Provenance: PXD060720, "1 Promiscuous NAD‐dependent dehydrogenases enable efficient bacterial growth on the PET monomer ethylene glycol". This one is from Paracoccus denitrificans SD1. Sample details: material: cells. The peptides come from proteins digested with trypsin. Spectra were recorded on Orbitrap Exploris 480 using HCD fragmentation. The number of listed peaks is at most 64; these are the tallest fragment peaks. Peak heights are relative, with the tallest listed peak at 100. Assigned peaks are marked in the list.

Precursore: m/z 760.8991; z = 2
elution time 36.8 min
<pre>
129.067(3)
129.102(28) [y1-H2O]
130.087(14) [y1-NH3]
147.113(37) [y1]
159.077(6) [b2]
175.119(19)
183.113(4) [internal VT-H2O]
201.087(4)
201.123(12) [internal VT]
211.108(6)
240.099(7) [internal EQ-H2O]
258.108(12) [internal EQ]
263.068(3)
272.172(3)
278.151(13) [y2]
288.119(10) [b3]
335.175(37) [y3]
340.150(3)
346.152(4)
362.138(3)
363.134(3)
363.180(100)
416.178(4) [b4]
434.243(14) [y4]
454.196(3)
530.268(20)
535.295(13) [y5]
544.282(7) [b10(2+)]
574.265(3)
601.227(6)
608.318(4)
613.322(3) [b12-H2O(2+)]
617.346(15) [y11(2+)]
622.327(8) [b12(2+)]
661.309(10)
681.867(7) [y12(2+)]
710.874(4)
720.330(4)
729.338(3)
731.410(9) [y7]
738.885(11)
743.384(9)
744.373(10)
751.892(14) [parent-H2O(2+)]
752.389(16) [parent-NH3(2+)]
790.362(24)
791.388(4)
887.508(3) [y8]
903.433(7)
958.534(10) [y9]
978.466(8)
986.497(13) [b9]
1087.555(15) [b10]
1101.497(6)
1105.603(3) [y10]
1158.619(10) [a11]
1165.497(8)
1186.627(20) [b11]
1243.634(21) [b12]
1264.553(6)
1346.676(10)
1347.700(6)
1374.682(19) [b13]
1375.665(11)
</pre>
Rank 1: TGEQFARPVTVGMK
P(correct): 99%
Modified residues: none
Monoisotopic mass: 1519.7817 Da
Precursor error: +1.3 ppm
Matched intensity: 55%
Bond coverage: 11 of 13
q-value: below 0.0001
Protein match: DNA-directed RNA polymerase subunit beta (rpoB, A1B015)
Location: 1253-1266
Order not fixed by the main ion series: T1-G2, P8-V9